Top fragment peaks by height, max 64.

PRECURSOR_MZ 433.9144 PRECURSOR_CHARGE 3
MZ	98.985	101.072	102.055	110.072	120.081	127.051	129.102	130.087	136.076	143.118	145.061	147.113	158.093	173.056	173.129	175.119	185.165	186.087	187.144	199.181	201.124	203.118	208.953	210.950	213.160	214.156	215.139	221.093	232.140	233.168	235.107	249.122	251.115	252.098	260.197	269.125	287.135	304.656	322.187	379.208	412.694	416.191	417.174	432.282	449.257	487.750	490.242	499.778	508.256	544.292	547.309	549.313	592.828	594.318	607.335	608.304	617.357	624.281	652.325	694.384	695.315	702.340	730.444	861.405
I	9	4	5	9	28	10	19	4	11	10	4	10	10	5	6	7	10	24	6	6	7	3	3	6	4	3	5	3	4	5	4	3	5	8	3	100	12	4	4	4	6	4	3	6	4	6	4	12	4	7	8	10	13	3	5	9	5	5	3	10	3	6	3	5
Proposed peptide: IVLIEDKNEAR
Probability: 0.90
Mods: none; Chemical formula: C56H98N16O19; Bond coverage: 4 of 10; Protein: Structural maintenance of chromosomes protein 6 (SMC6, Q12749); Position in protein: 636-646; Neutral mass: 1298.721 Da; Order taken from the database: I1-V2, E5-A10
Assigned peaks:
m/z 175.119: y1
m/z 861.405: y7
m/z 487.750: y8^2
m/z 544.292: y9^2
m/z 213.160: b2
m/z 158.093: y1-NH3
m/z 185.165: a2
m/z 102.055: Imm-E

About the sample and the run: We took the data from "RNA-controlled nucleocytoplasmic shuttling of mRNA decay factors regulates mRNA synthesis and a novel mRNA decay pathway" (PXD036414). The analysed material came from Saccharomyces cerevisiae. Digest: trypsin. The fragmentation method was HCD, and the measurements were made on Q Exactive.